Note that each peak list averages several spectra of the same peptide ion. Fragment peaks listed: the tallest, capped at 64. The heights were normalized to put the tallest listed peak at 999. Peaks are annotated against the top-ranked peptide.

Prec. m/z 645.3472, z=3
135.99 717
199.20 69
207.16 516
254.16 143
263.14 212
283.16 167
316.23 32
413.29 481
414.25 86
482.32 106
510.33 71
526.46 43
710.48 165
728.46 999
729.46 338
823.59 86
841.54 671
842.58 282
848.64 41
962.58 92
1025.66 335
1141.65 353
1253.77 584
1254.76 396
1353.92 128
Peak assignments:
y3: 413.29
y3^2: 207.16
y6: 728.46
y7: 841.54
y9: 1025.66
y11: 1253.77
y4-H2O: 510.33
y6-H2O: 710.48
b3-H2O: 254.16
b9-H2O: 962.58
immonium Y: 135.99
y3 M+1: 414.25
y6 M+1: 729.46
y7 M+1: 842.58
y11 M+1: 1254.76
Proposed sequence: ALSFYVLDALISIDHEK, fairly high
Molecular formula: C90H140N20O27; Order taken from the database: A1-V6, L7-D8, A9-L10, S12-D14, H15-K17

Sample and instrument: organism=Zea mays. Peptides were fragmented with HCD. Fragment tolerance: 0.5 m/z.